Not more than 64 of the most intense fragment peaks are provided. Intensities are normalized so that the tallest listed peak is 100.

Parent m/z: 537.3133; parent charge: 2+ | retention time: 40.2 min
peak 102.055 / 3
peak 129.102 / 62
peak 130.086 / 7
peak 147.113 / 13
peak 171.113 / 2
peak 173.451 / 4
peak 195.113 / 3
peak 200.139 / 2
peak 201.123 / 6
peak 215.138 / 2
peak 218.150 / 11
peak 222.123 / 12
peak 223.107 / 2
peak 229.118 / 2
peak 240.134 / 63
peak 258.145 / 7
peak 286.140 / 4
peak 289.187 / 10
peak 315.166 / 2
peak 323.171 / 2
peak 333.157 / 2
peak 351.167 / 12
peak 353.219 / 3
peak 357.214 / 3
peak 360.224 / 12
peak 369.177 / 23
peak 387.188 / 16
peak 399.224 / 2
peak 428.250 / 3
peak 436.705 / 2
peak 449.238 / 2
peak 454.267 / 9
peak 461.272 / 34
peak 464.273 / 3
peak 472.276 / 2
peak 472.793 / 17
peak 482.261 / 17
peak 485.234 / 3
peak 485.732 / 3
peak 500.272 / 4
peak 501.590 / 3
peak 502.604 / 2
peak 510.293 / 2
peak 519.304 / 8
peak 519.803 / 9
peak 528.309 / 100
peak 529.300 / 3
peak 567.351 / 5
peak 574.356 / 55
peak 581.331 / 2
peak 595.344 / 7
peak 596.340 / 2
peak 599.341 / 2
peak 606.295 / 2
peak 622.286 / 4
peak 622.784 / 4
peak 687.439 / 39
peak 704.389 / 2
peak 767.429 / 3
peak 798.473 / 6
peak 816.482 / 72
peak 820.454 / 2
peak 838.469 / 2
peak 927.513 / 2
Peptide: EKEILTAAAK
ID confidence: very strong
Also possible: none
Modifications: none
Elemental formula: C47H84N12O16
Theoretical neutral mass: 1072.6128 Da
Share of listed intensity explained: 82%
Cleavages seen: 9 of 9
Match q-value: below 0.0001
Source protein: Elongation factor Ts (tsf, C0D9G5)
Organism: [Clostridium] asparagiforme
Residues the ladder does not order: none
Assigned peaks: 102.055 is a1 | 129.102 is y1-H2O | 130.086 is y1-NH3 | 147.113 is y1 | 200.139 is y2-H2O | 201.123 is y2-NH3 | 215.138 is internal-LT | 218.150 is y2 | 240.134 is b2-H2O | 258.145 is b2 | 289.187 is y3 | 315.166 is internal-TAAA | 357.214 is internal-LTAA | 360.224 is y4 | 369.177 is b3-H2O | 387.188 is b3 | 461.272 is y5 | 472.276 is a4 | 472.793 is y9++ | 482.261 is b4-H2O | 500.272 is b4 | 528.309 is prec-H2O++ | 574.356 is y6 | 595.344 is b5-H2O | 687.439 is y7 | 767.429 is b7-H2O | 798.473 is y8-H2O | 816.482 is y8 | 838.469 is b8-H2O | 927.513 is b9

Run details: The sample: material: cell lysate; treatment: vehicle (DMSO); time: 4 h. The enzyme used for digestion was trypsin. Instrument used: Orbitrap Fusion.